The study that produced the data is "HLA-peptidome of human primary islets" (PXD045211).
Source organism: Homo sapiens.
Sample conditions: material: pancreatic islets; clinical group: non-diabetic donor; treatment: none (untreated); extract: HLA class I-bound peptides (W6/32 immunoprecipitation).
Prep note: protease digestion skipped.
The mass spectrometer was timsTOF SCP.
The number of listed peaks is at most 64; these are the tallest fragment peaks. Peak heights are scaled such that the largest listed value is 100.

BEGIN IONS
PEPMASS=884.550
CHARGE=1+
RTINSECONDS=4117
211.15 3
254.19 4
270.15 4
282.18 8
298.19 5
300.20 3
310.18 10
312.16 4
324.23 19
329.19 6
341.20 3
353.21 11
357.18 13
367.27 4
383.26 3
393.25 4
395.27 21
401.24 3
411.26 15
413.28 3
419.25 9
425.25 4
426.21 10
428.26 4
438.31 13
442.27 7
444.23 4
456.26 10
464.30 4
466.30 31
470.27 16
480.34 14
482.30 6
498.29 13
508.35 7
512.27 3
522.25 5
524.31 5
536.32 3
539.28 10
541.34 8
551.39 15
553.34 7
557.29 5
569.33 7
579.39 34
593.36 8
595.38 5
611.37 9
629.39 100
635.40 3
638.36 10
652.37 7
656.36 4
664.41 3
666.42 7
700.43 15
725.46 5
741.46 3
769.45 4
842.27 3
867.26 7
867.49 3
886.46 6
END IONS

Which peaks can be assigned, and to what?
282.18	LAP internal
324.23	PLL internal
353.21	b4
395.27	LAPL internal
401.24	y4-18
411.26	PLLS internal
419.25	y4
438.31	a5
466.30	b5
498.29	PLLSS internal
551.39	a6
579.39	b6
629.39	y6
666.42	b7
700.43	y7

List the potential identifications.
ALAPLLSSL (almost certain)

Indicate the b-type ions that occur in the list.
b4, b5, b6 and b7.